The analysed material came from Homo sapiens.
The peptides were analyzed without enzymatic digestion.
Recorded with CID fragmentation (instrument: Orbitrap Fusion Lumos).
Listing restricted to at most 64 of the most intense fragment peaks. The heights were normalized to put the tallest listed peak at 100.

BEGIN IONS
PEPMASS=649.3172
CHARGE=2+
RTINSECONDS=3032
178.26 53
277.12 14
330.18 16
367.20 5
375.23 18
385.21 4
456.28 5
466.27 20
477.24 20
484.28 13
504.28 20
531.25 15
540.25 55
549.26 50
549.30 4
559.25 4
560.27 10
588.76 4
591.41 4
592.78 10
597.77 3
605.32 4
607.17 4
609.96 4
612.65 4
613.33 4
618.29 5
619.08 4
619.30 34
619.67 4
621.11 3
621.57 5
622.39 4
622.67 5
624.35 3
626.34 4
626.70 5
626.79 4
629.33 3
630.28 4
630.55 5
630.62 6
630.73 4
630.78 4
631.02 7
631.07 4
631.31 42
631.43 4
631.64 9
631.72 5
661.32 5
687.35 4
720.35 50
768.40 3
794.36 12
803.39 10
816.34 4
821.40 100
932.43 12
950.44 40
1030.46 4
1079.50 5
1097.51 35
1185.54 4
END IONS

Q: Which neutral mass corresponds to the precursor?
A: Computed: 1296.620 Da. Method: (m/z − 1.00728) × 2.

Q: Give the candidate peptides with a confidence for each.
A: LSFETTDESLR
Estimated probability: 0.99

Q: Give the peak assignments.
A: internal FE 277.12; b3-H2O+ 330.18; y3+ 375.23; b4+ 477.24; y4+ 504.28; y9-H2O++ 540.25; y9++ 549.26; b5-H2O+ 560.27; y10++ 592.78; y5+ 619.30; b6-H2O+ 661.32; y6+ 720.35; b7+ 794.36; y7-H2O+ 803.39; y7+ 821.40; y8-H2O+ 932.43; y8+ 950.44; y9-H2O+ 1079.50; y9+ 1097.51

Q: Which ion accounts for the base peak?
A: What appears at m/z 821.40 is y7+, namely the last 7 residues (TTDESLR), charge 1+.